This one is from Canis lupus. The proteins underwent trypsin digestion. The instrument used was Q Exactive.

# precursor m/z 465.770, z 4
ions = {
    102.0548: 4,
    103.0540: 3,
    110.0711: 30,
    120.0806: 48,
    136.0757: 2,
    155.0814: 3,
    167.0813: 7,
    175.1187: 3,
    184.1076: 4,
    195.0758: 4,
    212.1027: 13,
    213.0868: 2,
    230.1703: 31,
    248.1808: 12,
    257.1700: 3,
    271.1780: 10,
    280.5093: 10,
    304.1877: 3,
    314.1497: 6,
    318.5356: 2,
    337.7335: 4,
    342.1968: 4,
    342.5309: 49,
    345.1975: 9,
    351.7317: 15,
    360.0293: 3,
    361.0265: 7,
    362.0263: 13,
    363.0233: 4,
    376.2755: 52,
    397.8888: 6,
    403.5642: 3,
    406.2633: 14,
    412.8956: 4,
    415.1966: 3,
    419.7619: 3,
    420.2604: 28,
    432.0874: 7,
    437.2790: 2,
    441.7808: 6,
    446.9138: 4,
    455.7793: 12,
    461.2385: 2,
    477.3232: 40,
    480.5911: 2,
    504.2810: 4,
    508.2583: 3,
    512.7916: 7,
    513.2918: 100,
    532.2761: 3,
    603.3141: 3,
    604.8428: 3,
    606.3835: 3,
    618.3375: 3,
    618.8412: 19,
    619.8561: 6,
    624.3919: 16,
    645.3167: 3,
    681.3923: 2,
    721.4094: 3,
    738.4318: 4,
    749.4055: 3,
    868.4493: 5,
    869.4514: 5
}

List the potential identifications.
1. (tmt)-DK(tmt)HADPNFTK(tmt) | 99%

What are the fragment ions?
imm. H 110.0711
imm. F 120.0806
internal-PN-CO 184.1076
internal-PN 212.1027
internal-DP 213.0868
cleaved tag 230.1703
b3^3 280.5093
b4^3 304.1877
b5^3 342.5309
b1 345.1975
b2^2 351.7317
y1 376.2755
b7^3 412.8956
b3^2 420.2604
b4^2 455.7793
y2 477.3232
b5^2 513.2918
y3-H2O 606.3835
b7^2 618.8412
y3 624.3919
internal-K(tmt)HAD 681.3923
y4-NH3 721.4094
y4 738.4318

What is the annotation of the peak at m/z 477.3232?
m/z 477.3232 is due to y2, that is, the last 2 residues (TK), charge 1+.

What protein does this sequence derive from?
Inter-alpha-trypsin inhibitor heavy chain 2 (ITIH2, A0A8C0LRI0), residues 572 to 581; it is shared, with other genes numbering 2.